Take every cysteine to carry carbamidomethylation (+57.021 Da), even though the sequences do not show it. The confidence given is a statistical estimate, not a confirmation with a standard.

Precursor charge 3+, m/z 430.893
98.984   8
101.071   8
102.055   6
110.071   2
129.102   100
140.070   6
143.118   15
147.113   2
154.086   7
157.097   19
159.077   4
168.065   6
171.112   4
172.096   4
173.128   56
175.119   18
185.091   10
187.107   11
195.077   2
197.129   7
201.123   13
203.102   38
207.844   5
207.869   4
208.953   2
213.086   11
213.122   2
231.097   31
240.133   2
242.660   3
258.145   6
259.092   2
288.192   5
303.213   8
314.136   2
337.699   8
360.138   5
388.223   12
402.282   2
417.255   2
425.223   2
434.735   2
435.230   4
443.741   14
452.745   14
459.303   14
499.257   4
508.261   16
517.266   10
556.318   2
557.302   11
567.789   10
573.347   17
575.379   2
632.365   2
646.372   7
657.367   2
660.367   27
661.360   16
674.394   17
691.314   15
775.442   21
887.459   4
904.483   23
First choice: GVTEETTNGVKR, probability 0.99
Formula: C52H91N17O21 | Calculated monoisotopic mass: 1289.6575 Da | Share of listed intensity explained: 71% | Cleavages seen: 10 of 11 | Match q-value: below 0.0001 | Species: Amycolatopsis mediterranei | Measured neutral mass: 1289.657 Da
Annotated peaks: imm(E) 102.055, a2 129.102, b2 157.097, internal VT-CO 173.128, y1 175.119, internal TT-H2O 185.091, internal VT 201.123, internal TT 203.102, internal TE-H2O 213.086, internal TE 231.097, b3-H2O 240.133, b3 258.145, internal EE 259.092, y2 303.213, y6++ 337.699, internal TEE 360.138, y7++ 388.223, y3 402.282, y8-H2O++ 443.741, y8++ 452.745, y4 459.303, y9-H2O++ 508.261, y9++ 517.266, y5-NH3 556.318, y10++ 567.789, y5 573.347, y6-NH3 657.367, y6 674.394, y7 775.442, y8-NH3 887.459, y8 904.483

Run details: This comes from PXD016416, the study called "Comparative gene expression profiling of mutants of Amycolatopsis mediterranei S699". The specimen is from Amycolatopsis mediterranei S699. Recorded for this sample: material: cells. Digestion was done with trypsin. The mass spectrometer used for acquisition was Q Exactive.